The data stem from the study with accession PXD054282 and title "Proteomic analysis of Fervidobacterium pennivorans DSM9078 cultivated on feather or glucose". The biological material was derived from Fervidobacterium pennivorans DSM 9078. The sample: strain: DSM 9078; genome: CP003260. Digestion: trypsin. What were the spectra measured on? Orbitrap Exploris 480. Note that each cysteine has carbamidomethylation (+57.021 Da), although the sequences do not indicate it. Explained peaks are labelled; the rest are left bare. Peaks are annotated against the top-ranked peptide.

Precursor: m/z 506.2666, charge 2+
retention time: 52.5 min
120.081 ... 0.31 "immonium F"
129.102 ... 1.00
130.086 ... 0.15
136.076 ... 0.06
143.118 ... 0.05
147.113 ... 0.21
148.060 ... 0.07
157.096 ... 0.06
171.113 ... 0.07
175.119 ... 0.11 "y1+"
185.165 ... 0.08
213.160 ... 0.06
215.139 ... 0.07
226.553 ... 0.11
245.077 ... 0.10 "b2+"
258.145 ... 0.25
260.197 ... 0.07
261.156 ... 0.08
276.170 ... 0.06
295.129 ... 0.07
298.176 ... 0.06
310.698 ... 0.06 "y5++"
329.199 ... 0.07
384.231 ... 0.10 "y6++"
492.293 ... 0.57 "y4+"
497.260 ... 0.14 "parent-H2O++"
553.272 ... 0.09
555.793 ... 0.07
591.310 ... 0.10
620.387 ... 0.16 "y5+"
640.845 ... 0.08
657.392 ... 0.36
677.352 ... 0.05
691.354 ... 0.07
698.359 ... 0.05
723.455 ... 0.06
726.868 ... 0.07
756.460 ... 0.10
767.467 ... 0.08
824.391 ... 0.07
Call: EDFKGLFR [near certain, 99%]
Elemental formula: C47H70N12O13
Mass error: +0.1 ppm
Matched intensity: 28%
Bonds covered: 4 of 7
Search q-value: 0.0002
Taxon: Fervidobacterium pennivorans
Measured neutral mass: 1010.519 Da
Residues whose order the peaks leave open: E1-D2, G5-F7